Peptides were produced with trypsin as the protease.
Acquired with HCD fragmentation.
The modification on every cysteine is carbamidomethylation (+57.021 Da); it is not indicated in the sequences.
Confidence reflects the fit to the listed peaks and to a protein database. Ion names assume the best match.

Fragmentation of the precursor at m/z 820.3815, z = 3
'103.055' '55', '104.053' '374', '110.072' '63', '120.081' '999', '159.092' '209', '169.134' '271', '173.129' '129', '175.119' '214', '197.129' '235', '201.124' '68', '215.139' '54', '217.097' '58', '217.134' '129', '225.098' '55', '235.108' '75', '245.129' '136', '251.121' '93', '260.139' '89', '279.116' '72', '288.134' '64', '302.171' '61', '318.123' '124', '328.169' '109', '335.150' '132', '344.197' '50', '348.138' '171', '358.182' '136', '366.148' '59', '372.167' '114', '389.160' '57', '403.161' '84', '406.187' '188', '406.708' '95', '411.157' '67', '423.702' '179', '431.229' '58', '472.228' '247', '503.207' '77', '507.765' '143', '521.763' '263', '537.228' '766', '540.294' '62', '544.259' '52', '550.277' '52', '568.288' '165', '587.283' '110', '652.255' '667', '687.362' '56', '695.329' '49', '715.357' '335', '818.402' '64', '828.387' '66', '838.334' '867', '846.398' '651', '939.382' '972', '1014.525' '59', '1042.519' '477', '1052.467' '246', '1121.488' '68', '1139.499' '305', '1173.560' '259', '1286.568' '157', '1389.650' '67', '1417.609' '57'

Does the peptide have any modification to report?
The answer is no.

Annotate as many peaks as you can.
104.05 imm. M; 110.07 imm. H; 120.08 imm. F; 159.09 imm. W; 169.13 internal PV-CO; 173.13 internal SL-CO; 175.12 y1; 197.13 internal PV; 201.12 internal SL; 215.14 internal LT; 217.10 internal FS-H2O; 217.13 a2; 225.10 internal SH; 235.11 internal FS; 245.13 b2; 251.12 internal FM-CO; 260.14 internal TW-CO; 279.12 internal FM; 288.13 internal TW; 302.17 internal SLT; 318.12 y2-NH3; 328.17 internal MPV; 335.15 y2; 344.20 b3; 348.14 internal MFS-H2O; 358.18 b6^2+; 366.15 internal MFS; 372.17 internal SHF; 389.16 y3-NH3; 403.16 internal TWD; 406.19 y3; 411.16 y6-NH3^2+; 423.70 b7^2+; 431.23 b4; 472.23 b8^2+; 503.21 internal SHFM; 521.76 b9^2+; 537.23 y4; 540.29 a5; 550.28 b5-H2O; 568.29 b5; 587.28 b10^2+; 652.26 y5; 687.36 a6; 695.33 b12-H2O^2+; 715.36 b6; 818.40 a7; 828.39 b7-H2O; 838.33 y6; 846.40 b7; 939.38 y7; 1014.53 a9; 1042.52 b9; 1052.47 y8; 1121.49 y9-H2O; 1139.50 y9; 1173.56 b10; 1286.57 y10; 1389.65 b12-H2O; 1417.61 y11

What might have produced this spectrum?
PFVSHFMPVMFSLTWDMACR, 99%